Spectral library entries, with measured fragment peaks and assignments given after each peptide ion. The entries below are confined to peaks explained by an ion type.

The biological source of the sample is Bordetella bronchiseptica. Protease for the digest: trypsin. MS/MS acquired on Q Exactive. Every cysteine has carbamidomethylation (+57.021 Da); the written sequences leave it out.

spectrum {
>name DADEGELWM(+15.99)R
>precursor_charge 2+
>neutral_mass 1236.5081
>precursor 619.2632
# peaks
102.055; 23 (Imm-E)
158.093; 23 (y1-NH3+)
159.077; 91 (a2+)
175.119; 100 (y1+)
187.071; 77 (b2+)
302.098; 34 (b3+)
444.235; 26 (y3-CH4SO+)
557.320; 24 (y4-CH4SO+)
621.317; 22 (y4+)
743.385; 52 (y6-CH4SO+)
807.379; 24 (y6+)
}
Reliability: near certain

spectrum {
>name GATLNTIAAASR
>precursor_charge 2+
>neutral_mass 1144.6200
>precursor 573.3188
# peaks
101.072; 29 (a2+)
129.066; 22 (b2+)
158.093; 12 (y1-NH3+)
175.119; 41 (y1+)
187.144; 65 (int(TL-CO))
197.129; 16 (int(TL-H2O))
212.103; 73 (b3-H2O+)
215.139; 18 (int(TL))
216.099; 11 (int(NT))
228.135; 9 (int(LN))
230.114; 82 (b3+)
245.124; 13 (y2-NH3+)
262.152; 11 (y2+)
311.173; 14 (int(TLN-H2O))
325.188; 19 (b4-H2O+)
329.182; 11 (int(TLN))
333.189; 15 (y3+)
404.226; 31 (y4+)
475.263; 88 (y5+)
588.347; 59 (y6+)
671.387; 12 (y7-H2O+)
689.395; 61 (y7+)
785.431; 18 (y8-H2O+)
786.416; 27 (y8-NH3+)
803.438; 100 (y8+)
916.523; 16 (y9+)
}
Reliability: near certain

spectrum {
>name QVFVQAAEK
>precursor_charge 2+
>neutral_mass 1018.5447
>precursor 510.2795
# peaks
101.072; 15 (a1+)
102.056; 8 (Imm-E)
120.081; 100 (Imm-F)
129.103; 31 (y1-H2O+)
130.087; 16 (y1-NH3+)
147.113; 22 (y1+)
200.140; 27 (a2+)
210.124; 11 (b2-H2O+)
228.134; 11 (b2+)
258.145; 9 (y2-H2O+)
347.193; 10 (y3+)
375.203; 6 (b3+)
418.231; 13 (y4+)
528.281; 6 (y5-H2O+)
529.262; 9 (y5-NH3+)
546.289; 15 (y5+)
584.323; 6 (b5-H2O+)
645.357; 11 (y6+)
792.429; 12 (y7+)
}
Reliability: near certain

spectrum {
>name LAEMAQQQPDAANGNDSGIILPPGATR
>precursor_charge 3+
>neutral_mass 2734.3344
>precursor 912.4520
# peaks
101.071; 3 (Imm-Q)
157.133; 3 (a2+)
175.119; 6 (y1+)
185.128; 8 (b2+)
201.088; 3 (int(AE))
213.087; 4 (int(PD))
257.124; 6 (int(QQ))
284.125; 4 (int(PDA))
299.669; 11 (y6++)
314.171; 10 (b3+)
332.126; 4 (int(AEM))
403.165; 3 (int(AEMA))
404.225; 3 (y4+)
445.214; 3 (b4+)
501.279; 11 (y5+)
516.250; 5 (b5+)
580.320; 4 (y6-H2O+)
581.305; 8 (y6-NH3+)
598.331; 100 (y6+)
644.309; 5 (b6+)
711.415; 33 (y7+)
772.369; 7 (b7+)
824.499; 40 (y8+)
883.396; 5 (b8-NH3+)
900.427; 13 (b8+)
937.583; 3 (y9+)
994.603; 9 (y10+)
1081.640; 6 (y11+)
1196.675; 3 (y12+)
}
Reliability: near certain

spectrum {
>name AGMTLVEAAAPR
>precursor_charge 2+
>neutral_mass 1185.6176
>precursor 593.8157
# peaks
101.072; 11 (a2+)
104.053; 80 (Imm-M)
175.119; 27 (y1+)
185.165; 31 (int(LV-CO))
187.144; 27 (int(TL-CO))
197.129; 20 (int(TL-H2O))
213.160; 19 (int(LV))
215.085; 16 (int(MT-H2O))
215.139; 26 (int(TL))
233.095; 11 (int(MT))
255.145; 40 (y2-NH3+)
260.107; 15 (b3+)
272.171; 23 (y2+)
290.117; 15 (int(GMT))
343.143; 23 (b4-H2O+)
343.207; 22 (y3+)
361.155; 15 (b4+)
414.246; 18 (y4+)
485.284; 55 (y5+)
614.326; 87 (y6+)
713.394; 100 (y7+)
826.481; 40 (y8+)
927.526; 28 (y9+)
}
Reliability: near certain